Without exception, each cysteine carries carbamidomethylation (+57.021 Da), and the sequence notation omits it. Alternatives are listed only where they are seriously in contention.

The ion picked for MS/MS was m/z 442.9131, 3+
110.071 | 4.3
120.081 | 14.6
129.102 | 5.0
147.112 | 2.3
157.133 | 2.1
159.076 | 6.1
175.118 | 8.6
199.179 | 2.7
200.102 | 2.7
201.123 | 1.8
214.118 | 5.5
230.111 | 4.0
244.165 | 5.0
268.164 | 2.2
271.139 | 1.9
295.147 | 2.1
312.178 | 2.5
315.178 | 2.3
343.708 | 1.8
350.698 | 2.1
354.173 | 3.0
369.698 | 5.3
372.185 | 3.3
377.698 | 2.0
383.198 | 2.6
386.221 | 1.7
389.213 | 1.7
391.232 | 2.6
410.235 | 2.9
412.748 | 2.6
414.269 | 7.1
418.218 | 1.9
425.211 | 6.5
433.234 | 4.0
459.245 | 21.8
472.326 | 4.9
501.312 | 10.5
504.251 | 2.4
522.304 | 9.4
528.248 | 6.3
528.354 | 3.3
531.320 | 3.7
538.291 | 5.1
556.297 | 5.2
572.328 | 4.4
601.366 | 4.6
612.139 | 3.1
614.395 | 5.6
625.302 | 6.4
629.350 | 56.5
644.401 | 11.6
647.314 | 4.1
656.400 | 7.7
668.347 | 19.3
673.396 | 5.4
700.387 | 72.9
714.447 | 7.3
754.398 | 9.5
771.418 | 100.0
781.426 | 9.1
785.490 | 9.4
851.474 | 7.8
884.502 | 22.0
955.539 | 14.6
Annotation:
y1 +R	175.118
y2 +H	312.178
y3 +F	459.245
y4 +I	572.328
y5 +G	629.350
y5++	315.178
y6 +A	700.387
y6++	350.698
y7 +A	771.418
y7++	386.221
y8 +L	884.502
y9 +A	955.539
b2 +TG	159.076
b3 +A	230.111
b5 +AA	372.185
y2-NH3	295.147
y7-NH3	754.398
y7-NH3++	377.698
b5-H2O	354.173
b6-H2O	425.211
b7-H2O	538.291
int GAA	200.102
int AAA	214.118
int GAAA	271.139
imm. H	110.071
imm. F	120.081
First choice: TGAAAALAAGIFHR
Reliability: high, 99%
Next best: -
Modified residues: none
Formula: C59H95N19O16
Calculated monoisotopic mass: 1325.7204 Da
Intensity explained: 65%

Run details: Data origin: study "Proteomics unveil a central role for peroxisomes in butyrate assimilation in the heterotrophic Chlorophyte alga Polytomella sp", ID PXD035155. This sample is of Polytomella sp. SAG 198.80 origin. Sample details: strain: SAG 198.80; material: cells; medium: HBP medium with butyrate (1 gC/L); time: exponential growth phase. The sample was digested using trypsin. The instrument was Q Exactive HF.